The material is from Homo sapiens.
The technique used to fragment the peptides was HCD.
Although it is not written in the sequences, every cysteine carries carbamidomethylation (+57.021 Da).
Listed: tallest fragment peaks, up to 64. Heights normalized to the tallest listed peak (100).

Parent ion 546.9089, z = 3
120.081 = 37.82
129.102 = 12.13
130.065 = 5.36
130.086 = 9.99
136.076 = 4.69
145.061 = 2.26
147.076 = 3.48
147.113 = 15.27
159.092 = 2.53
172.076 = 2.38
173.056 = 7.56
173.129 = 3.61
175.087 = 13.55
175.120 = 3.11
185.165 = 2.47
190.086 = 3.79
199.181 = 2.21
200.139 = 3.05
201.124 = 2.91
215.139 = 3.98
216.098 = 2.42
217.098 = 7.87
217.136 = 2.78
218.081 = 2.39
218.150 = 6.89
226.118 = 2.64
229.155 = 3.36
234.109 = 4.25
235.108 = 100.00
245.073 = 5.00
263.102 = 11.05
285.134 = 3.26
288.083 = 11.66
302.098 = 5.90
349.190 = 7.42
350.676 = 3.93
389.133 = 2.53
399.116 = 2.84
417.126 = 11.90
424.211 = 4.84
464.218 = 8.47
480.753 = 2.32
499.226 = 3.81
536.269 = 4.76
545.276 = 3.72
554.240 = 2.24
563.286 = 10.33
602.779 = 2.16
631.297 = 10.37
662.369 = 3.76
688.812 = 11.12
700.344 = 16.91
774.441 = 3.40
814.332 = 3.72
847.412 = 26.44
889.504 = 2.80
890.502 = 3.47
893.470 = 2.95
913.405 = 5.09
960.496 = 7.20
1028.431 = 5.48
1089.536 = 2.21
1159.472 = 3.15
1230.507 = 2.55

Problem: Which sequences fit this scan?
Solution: {"DFDGDEIFHVDMAK": "secure"}

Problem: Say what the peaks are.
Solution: 120.081 = F immonium, 129.102 = y1-H2O, 130.086 = y1-NH3, 145.061 = internal DG-CO, 147.113 = y1, 173.056 = internal DG, 200.139 = y2-H2O, 201.124 = y2-NH3, 218.150 = y2, 235.108 = a2, 263.102 = b2, 285.134 = internal FH, 288.083 = internal DGD, 302.098 = internal GDE, 349.190 = y3, 350.676 = y6 2+, 417.126 = internal DGDE, 424.211 = y7 2+, 464.218 = y4, 480.753 = y8 2+, 499.226 = internal FHVD, 536.269 = y9-H2O 2+, 545.276 = y9 2+, 563.286 = y5, 631.297 = y11 2+, 688.812 = y12 2+, 700.344 = y6, 847.412 = y7, 960.496 = y8, 1089.536 = y9

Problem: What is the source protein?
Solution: HLA class II histocompatibility antigen, DR alpha chain (HLA-DRA, P01903), residues 50 to 63.